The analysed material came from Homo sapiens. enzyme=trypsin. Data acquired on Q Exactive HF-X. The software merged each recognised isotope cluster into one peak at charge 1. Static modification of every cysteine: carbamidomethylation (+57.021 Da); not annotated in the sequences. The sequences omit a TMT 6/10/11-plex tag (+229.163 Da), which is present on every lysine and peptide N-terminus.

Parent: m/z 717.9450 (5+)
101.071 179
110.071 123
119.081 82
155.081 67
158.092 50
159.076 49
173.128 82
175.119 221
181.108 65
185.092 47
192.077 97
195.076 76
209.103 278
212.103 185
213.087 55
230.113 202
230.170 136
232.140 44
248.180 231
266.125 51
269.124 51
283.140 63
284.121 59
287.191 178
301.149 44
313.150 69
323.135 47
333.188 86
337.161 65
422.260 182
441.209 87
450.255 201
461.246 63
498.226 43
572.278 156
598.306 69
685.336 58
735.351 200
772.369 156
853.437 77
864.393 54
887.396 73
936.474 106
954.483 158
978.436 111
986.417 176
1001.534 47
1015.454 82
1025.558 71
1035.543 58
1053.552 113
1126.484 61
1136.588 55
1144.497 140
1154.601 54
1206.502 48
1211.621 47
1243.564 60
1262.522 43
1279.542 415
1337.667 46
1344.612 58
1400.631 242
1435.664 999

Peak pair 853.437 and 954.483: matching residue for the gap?
It works out to 101.046, which fits threonine (T) (residue mass 101.048).

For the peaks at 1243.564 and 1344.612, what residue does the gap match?
The match is threonine (T): gap 101.048, residue mass 101.048.

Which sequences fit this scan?
AHQTGETVTGSGTQTQAGATQTVEQDSSHQTGR (confident, 99%)

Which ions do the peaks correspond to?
{"101.071": "Q immonium", "110.071": "H immonium", "158.092": "y1-NH3", "175.119": "y1", "212.103": "int GAT-H2O", "230.113": "int GAT", "230.170": "whole tag", "232.140": "y2", "283.140": "int TQA-H2O", "301.149": "int TQA", "333.188": "y3", "461.246": "y4", "598.306": "y5", "685.336": "y6", "772.369": "y7", "853.437": "b6", "887.396": "y8", "936.474": "b7-H2O", "954.483": "b7", "1015.454": "y9", "1025.558": "a8", "1035.543": "b8-H2O", "1053.552": "b8", "1126.484": "y10-H2O", "1136.588": "b9-H2O", "1144.497": "y10", "1154.601": "b9", "1211.621": "b10", "1243.564": "y11", "1337.667": "b12-H2O", "1344.612": "y12"}

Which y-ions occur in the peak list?
y1, y2, y3, y4, y5, y6, y7, y8, y9, y10, y11 and y12.

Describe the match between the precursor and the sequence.
Compared with the calculated m/z (717.9451), the error amounts to -0.1 ppm.

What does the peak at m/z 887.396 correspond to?
m/z 887.396 is labelled y8, which refers to the last 8 residues (DSSHQTGR), charge 1+.

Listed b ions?
b6, b7, b8, b9 and b10.